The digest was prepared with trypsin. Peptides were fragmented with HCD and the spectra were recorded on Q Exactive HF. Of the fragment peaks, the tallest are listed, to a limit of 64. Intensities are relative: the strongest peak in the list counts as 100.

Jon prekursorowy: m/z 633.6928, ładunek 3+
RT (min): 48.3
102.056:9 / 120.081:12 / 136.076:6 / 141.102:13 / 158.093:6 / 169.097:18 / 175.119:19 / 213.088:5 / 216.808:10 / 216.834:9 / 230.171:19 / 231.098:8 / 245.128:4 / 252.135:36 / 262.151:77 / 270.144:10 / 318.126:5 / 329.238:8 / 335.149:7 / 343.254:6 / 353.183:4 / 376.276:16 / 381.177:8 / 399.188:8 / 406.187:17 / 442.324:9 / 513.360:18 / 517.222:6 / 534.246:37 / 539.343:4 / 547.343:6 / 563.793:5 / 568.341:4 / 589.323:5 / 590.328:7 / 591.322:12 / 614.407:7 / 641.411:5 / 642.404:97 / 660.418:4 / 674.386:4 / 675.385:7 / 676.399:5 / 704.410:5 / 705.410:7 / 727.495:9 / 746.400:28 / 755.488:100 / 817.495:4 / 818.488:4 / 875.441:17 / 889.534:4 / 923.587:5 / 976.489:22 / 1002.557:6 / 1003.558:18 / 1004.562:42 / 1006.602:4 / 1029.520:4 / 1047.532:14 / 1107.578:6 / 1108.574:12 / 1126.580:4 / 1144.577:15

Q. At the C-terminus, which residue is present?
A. R, that is, arginine.

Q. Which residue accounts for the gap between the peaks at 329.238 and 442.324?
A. Between the peaks lies a gap of 113.086, matching leucine or isoleucine (L/I), for which the residue mass is 113.084.

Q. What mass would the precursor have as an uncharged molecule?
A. Neutral mass: 1898.057 Da; formula: (m/z − 1.00728) × 3.

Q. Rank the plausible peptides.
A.
1. (tmt)-VLAELPATELVQAC(cam)R	near certain

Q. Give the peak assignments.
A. [(755.488, "b5"), (642.404, "b4"), (534.246, "y4"), (252.135, "internal PAT-H2O"), (746.400, "y6"), (976.489, "y8"), (175.119, "y1"), (230.171, "tag ion"), (513.360, "b3"), (169.097, "internal PA"), (406.187, "y3"), (875.441, "y7"), (1144.577, "y10"), (1047.532, "y9"), (141.102, "internal PA-CO"), (270.144, "internal PAT"), (442.324, "b2"), (727.495, "a5"), (102.056, "immonium E"), (329.238, "b1"), (399.188, "internal PATE"), (231.098, "internal TE"), (335.149, "y2"), (614.407, "a4"), (517.222, "y4-NH3"), (158.093, "y1-NH3"), (563.793, "y10-H2O^2"), (213.088, "internal TE-H2O"), (318.126, "y2-NH3"), (1029.520, "y9-H2O")]

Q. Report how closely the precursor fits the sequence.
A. The calculated m/z comes out at 633.6906, for an error of +3.5 ppm.

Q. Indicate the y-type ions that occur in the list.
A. y1, y2, y3, y4, y6, y7, y8, y9 and y10.

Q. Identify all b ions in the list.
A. b1, b2, b3, b4 and b5.